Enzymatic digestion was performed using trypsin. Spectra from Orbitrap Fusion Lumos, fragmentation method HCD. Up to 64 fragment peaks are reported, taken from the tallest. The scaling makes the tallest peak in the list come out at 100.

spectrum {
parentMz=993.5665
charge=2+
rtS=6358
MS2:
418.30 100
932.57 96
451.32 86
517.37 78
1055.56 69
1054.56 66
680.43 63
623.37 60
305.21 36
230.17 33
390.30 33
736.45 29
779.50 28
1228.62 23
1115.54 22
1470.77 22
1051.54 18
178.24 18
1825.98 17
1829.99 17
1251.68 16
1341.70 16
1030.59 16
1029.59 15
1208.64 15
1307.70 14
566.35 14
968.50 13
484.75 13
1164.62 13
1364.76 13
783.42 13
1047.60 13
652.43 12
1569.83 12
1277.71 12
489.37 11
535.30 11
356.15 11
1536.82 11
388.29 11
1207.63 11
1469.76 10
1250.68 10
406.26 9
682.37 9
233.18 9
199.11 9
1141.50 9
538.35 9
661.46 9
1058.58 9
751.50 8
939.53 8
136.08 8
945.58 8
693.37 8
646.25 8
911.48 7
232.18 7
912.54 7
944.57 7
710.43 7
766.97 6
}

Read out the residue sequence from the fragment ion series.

The 2+ precursor ion, m/z 993.5665, has neutral mass 1985.118 Da.

For the y series, read from the C-terminus and start from water plus a proton (19.018):
y1 451.32: +432.30 = K(+304.21)
y2 566.35: +115.03 = D
y3 623.37: +57.02 = G
y4 736.45: +113.08 = L/I
y6 932.57: +196.12 = maybe P + V; order not shown
y7 1047.60: +115.03 = D
y8 1207.63: +160.03 = C(+57.02)
y10 1469.76: +262.13 = maybe V + Y; order not shown
Beyond the last y ion, up to the whole peptide (MH+): 516.37 = maybe L/I + V, after taking off the terminal +304.21; order not shown

b series (read from the N-terminus; start 1.007, a proton):
b1 418.30: +417.29 = L/I with the terminal +304.21
b2 517.37: +99.07 = V
b3 680.43: +163.06 = Y
b4 779.50: +99.07 = V
b5 939.53: +160.03 = C(+57.02)
b6 1054.56: +115.03 = D
b8 1250.68: +196.12 = maybe P + V; order not shown

Partial sequence: [+304.2071]-LVYVC[+57.0215]D(196.12 Da)LGDK[+304.2071]. Leu and Ile weigh the same, so both are written L.

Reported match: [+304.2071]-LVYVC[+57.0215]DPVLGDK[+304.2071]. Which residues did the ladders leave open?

196.12: PV, 196.121 by calculation
Peptide mass: 1985.115 Da (calculated).

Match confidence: very high, 99%
Labelled peaks: immonium Y 136.08, intact tag 305.21, a1 390.30, b1 418.30, y1 451.32, a2 489.37, b2 517.37, y2 566.35, y3 623.37, a3 652.43, b3 680.43, y4 736.45, a4 751.50, b4 779.50, y6 932.57, b5 939.53, y7-H2O 1029.59, y7-H2O isotope 1030.59, y7 1047.60, b6 1054.56, b6 isotope 1055.56, y8 1207.63, y8 isotope 1208.64, b8 1250.68, y10 1469.76